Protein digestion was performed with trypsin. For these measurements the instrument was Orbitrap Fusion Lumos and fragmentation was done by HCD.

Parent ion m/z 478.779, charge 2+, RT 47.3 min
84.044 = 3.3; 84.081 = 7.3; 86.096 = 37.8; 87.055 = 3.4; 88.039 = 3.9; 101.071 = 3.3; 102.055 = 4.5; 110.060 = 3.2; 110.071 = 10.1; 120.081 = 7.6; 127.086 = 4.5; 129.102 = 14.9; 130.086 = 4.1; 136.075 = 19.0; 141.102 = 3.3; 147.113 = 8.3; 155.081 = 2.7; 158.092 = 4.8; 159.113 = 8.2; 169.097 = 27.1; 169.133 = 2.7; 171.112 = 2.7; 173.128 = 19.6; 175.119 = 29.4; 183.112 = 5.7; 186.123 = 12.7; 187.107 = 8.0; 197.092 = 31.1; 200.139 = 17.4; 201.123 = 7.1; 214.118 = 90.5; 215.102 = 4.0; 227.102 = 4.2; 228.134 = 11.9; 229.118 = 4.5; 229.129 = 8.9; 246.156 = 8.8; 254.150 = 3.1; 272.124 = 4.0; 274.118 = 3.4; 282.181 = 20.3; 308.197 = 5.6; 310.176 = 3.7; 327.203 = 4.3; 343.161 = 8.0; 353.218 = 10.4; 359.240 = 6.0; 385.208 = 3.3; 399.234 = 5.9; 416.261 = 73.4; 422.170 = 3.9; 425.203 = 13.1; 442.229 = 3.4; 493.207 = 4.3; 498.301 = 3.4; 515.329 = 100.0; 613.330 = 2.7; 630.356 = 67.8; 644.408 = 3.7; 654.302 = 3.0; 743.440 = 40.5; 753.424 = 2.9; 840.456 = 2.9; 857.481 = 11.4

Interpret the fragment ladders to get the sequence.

The uncharged mass of the precursor at m/z 478.779 (2+) is 955.543 Da.

y ions: C-terminus first, starting mass water plus a proton (19.018):
y1 175.119: +156.101 = R
y2 246.156: +71.037 = A
y3 359.240: +113.084 = L/I
y4 416.261: +57.021 = G
y5 515.329: +99.068 = V
y6 630.356: +115.027 = D
y7 743.440: +113.084 = L/I
y8 857.481: +114.041 = N
Subtracting the last y ion from MH+: 99.07 = V

Take a proton (1.007) as the start and read the b series from the N-terminus:
b2 214.118: +213.111 = a gap (could be G + R, or N + V, in either order)
b3 327.203: +113.085 = L/I
b4 442.229: +115.026 = D

We match the spectrum to VNLDVGLAR, calculated mass 955.545 Da. The ladders do not distinguish L from I.

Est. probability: 0.99
Peak identities: imm(L/I) (86.10), imm(N) (87.06), imm(D) (88.04), y1-NH3+ (158.09), GL internal (171.11), y1+ (175.12), a2+ (186.12), DV-CO internal (187.11), b2-NH3+ (197.09), NL-CO internal (200.14), LD-CO internal (201.12), b2+ (214.12), DV internal (215.10), NL internal (228.13), LD internal (229.12), y2-NH3+ (229.13), y2+ (246.16), DVG internal (272.12), b3-NH3+ (310.18), b3+ (327.20), NLD internal (343.16), y3+ (359.24), LDVG internal (385.21), y4-NH3+ (399.23), y4+ (416.26), b4-NH3+ (425.20), b4+ (442.23), y5-NH3+ (498.30), y5+ (515.33), y6-NH3+ (613.33), y6+ (630.36), y7+ (743.44), y8-NH3+ (840.46), y8+ (857.48)